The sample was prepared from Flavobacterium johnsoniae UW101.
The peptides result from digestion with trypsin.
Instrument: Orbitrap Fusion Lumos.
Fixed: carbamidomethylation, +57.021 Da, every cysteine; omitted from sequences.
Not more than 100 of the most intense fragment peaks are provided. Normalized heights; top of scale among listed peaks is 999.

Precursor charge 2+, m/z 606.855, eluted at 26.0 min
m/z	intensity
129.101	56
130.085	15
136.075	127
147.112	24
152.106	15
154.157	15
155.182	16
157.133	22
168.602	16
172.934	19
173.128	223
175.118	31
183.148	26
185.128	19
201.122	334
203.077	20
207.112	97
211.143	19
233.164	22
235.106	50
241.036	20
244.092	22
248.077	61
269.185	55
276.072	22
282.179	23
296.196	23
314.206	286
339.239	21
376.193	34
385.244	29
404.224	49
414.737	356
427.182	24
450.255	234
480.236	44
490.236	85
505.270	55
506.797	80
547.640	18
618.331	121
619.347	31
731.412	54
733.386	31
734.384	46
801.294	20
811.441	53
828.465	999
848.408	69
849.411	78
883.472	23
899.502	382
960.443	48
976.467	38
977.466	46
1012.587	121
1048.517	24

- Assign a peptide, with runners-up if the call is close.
  #1 SLIAPIKNSGGR, 0.99

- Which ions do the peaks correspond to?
  y(1) = 175.12; y(4) = 376.19; y(5) = 490.24; y(6) = 618.33; y(7) = 731.41; y(8) = 828.47; y(8)²⁺ = 414.74; y(9) = 899.50; y(9)²⁺ = 450.26; y(10) = 1012.59; y(10)²⁺ = 506.80; b(2) = 201.12; b(3) = 314.21; b(4) = 385.24; y(8)-NH3 = 811.44; b(3)-H2O = 296.20; a(2) = 173.13; internal-IA-CO = 157.13; internal-PI-CO = 183.15; internal-IA = 185.13; internal-PI = 211.14; internal-IAP = 282.18; internal-PIK = 339.24

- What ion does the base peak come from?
  Peak at m/z 828.465, assigned y(8): the last 8 residues (PIKNSGGR), charge 1+.

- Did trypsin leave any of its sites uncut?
  1, on the C-terminal side of K7.

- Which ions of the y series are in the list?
  y1, y4, y5, y6, y7, y8, y9 and y10.

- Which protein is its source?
  Large ribosomal subunit protein uL2 (rplB, A5FMZ7), residues 32 to 43.